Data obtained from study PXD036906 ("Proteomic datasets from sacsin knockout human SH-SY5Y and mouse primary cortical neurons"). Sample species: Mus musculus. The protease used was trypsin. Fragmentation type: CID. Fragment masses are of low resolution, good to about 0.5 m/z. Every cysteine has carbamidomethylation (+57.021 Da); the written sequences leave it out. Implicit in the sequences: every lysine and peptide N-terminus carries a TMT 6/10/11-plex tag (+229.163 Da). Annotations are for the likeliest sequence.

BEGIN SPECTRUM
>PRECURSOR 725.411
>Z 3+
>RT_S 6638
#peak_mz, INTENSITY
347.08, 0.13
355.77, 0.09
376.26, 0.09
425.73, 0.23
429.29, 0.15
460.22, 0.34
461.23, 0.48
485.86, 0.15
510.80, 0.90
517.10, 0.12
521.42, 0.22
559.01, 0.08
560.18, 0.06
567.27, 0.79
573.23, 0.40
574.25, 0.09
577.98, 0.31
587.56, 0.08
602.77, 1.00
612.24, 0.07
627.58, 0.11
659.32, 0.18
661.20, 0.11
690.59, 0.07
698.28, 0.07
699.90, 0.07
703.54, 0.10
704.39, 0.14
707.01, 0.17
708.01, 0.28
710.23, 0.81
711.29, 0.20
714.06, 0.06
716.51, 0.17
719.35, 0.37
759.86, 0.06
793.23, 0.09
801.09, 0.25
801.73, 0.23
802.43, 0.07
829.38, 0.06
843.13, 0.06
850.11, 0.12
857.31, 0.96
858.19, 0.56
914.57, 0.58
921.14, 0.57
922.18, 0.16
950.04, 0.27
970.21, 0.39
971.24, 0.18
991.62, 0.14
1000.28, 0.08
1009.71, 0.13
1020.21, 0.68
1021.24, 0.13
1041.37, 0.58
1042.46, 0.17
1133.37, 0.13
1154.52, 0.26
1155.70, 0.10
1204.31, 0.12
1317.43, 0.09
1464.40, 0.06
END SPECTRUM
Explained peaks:
- 602.77: b10^2
- 857.31: y7
- 510.80: b8^2
- 710.23: y6
- 567.27: b9^2
- 1020.21: b8
- 914.57: b15^2
- 1041.37: y9
- 921.14: b7
- 858.19: y7+i
- 461.23: y13^3 or b7^2
- 573.23: y5
- 970.21: y8
- 719.35: p-H2O^3
- 460.22: y4
- 577.98: y10^2
- 950.04: b16^2
- 1154.52: y10
- 801.09: b13^2
- 425.73: b6^2
- 521.42: y9^2
- 711.29: y6+i
- 659.32: b11^2
- 971.24: y8+i
- 1042.46: y9+i
- 922.18: b7+i
- 485.86: y8^2
- 429.29: y7^2
- 991.62: b17-H2O^2
- 1133.37: b9
- 1021.24: b8+i
- 347.08: y3
- 850.11: b6
- 1204.31: b10
- 517.10: b3
- 627.58: y11^2
- 1155.70: y10+i
- 1317.43: b11
- 355.77: y6^2
- 793.23: b5
- 574.25: y5+i
- 1000.28: b17^2
- 1464.40: b12
- 829.38: y15^2
Matches:
#1 GTEFEGAVIALFHLLATR [very strong, 99%]
PTMs: only the fixed ones; Chemical formula: C98[13C]4H161N24[15N]O27; Theoretical neutral mass: 2173.2098 Da; Cleavages seen: 14 of 17; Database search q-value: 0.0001; Protein match: Protein transport protein Sec61 subunit alpha isoform 2 (Sec61a2, Q9JLR1); Protein positions: 206-223; Protein's organism: Mus musculus